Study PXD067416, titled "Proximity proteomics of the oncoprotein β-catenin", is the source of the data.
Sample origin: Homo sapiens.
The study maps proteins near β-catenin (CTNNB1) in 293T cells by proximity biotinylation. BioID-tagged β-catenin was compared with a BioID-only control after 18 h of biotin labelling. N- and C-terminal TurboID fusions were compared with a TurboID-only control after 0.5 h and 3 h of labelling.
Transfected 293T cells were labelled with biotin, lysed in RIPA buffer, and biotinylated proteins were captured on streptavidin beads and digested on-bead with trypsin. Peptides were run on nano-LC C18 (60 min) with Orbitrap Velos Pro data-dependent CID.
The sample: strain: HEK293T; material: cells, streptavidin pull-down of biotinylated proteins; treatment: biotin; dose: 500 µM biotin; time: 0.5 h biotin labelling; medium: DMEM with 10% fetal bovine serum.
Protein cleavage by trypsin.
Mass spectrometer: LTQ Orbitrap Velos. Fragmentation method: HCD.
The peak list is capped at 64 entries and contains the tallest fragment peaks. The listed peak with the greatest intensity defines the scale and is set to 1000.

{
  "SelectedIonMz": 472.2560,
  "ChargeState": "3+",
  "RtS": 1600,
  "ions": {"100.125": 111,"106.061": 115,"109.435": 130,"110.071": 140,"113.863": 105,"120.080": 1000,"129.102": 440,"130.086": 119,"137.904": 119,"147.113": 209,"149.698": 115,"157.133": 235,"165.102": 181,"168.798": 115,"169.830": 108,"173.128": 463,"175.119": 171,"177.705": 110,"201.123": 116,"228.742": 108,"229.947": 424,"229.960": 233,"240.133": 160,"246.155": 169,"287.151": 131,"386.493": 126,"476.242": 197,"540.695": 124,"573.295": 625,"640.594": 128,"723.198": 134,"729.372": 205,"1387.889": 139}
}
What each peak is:
m/z 175.119: y1
m/z 246.155: y2
m/z 476.242: y4
m/z 573.295: y5
m/z 287.151: y5^2+
m/z 729.372: b7
m/z 157.133: a2
Suggested sequence: AIEKGETLPTEAR
How sure: 0.90
PTMs: none
Calculated monoisotopic mass: 1413.7464 Da
Precursor error: -0.1 ppm
Share of listed intensity explained: 25%
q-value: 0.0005
Organism: Homo sapiens